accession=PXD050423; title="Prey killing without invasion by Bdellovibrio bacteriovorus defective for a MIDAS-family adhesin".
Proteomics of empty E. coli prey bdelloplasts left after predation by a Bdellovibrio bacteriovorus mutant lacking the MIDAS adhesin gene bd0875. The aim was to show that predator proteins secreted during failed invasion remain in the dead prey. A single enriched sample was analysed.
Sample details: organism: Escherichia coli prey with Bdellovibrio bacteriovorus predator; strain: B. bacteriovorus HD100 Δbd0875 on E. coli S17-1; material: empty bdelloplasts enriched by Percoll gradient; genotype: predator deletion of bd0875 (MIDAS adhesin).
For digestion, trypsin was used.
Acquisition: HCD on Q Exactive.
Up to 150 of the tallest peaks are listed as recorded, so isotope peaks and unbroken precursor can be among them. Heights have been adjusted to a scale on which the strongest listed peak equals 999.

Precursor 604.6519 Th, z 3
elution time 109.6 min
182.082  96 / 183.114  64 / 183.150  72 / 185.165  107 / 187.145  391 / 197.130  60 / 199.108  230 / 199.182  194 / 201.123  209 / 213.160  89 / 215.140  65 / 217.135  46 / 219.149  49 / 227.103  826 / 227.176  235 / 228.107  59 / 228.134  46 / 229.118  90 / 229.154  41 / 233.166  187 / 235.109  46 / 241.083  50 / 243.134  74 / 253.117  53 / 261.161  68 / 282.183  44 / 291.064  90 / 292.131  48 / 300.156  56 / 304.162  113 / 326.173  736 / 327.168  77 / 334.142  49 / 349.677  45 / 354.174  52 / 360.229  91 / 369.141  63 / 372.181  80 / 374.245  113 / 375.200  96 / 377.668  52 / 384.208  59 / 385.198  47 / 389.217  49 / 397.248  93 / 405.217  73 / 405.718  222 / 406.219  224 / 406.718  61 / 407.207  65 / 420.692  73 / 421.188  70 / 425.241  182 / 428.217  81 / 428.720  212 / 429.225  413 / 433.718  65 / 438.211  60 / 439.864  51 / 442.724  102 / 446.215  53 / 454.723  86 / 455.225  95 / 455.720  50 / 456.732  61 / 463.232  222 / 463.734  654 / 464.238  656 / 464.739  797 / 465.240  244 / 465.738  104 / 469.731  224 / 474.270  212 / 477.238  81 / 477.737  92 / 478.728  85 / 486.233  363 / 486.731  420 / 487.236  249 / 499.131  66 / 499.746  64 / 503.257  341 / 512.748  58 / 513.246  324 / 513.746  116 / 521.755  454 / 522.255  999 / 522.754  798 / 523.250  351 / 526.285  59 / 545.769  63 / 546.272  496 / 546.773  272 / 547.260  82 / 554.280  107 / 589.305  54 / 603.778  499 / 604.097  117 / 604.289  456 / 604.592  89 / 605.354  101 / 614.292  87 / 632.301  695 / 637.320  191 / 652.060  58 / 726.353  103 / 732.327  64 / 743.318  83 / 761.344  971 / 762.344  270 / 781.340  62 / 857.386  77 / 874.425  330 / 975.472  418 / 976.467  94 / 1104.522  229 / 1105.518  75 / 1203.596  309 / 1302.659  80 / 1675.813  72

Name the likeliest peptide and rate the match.
GLLPEVVETIEEQAER
P(correct): 0.99

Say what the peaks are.
y2 at 304.162 | y3 at 375.200 | y4 at 503.257 | y5 at 632.301 | y6 at 761.344 | y7 at 874.425 | y8 at 975.472 | y9 at 1104.522 | y10 at 1203.596 | y11 at 1302.659 | y4-NH3 at 486.233 | y5-H2O at 614.292 | internal PEV at 326.173 | internal IEE at 372.181 | internal PEVV at 425.241 | internal PEVVE at 554.280 | y4-NH3 isotope at 487.236 | y6 isotope at 762.344 | y8 isotope at 976.467 | y9 isotope at 1105.518

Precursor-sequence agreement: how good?
Calculated m/z: 604.6510; error: +1.4 ppm.

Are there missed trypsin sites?
Zero.

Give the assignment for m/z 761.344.
It is y6 at m/z 761.344: the last 6 residues (EEQAER), charge 1+.

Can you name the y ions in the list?
y2, y3, y4, y5, y6, y7, y8, y9, y10 and y11.